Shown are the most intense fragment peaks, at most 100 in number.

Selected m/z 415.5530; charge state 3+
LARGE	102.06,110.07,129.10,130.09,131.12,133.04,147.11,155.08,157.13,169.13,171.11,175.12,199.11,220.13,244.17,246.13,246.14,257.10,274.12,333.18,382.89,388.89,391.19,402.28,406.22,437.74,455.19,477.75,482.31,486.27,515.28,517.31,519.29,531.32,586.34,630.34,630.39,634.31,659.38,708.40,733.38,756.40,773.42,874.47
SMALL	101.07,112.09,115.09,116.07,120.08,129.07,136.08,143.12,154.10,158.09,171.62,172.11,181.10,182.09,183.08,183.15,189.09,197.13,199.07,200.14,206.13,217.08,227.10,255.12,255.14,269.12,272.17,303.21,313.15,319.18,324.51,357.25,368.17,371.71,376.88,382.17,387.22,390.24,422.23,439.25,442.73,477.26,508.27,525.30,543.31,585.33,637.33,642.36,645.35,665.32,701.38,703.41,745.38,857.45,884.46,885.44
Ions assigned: immonium Q = 101.07, immonium E = 102.06, immonium R-NH3 = 112.09, immonium C(cam) = 133.04, y(1)-NH3 = 158.09, y(1) = 175.12, a(2) = 246.13, b(2) = 274.12, y(2) = 303.21, int(PTN) = 313.15, y(8) 3+ = 324.51, y(6) 2+ = 387.22, y(3) = 402.28, y(7) 2+ = 437.74, y(8)-H2O 2+ = 477.26, y(8)-NH3 2+ = 477.75, y(8) 2+ = 486.27, y(4) = 531.32, y(5)-NH3 = 642.36, y(5) = 659.38, y(6)-NH3 = 756.40, y(6) = 773.42, y(7)-NH3 = 857.45, y(7) = 874.47
Candidate sequences:
1) LC(cam)PTNQEVKR (high)
Molecular formula: C51H89N17O17S
Mass error: +2.3 ppm
Explained intensity: 27%
Bonds covered: 8 of 9
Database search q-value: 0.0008
Species: Homo sapiens
Precursor neutral mass: 1243.637 Da
Order not fixed by the main ion series: L1-C2

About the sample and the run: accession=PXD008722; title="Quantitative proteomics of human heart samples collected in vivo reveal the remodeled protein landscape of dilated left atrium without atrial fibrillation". The origin of the sample is Homo sapiens. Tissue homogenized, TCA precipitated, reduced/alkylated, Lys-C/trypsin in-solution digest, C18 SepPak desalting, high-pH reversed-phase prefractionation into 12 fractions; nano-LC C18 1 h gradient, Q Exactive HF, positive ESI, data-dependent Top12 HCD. Experimental condition: material: right atrium biopsy; clinical group: mitral valve regurgitation; fraction: 7. Proteins were subjected to digestion with trypsin. Fragmentation used: HCD.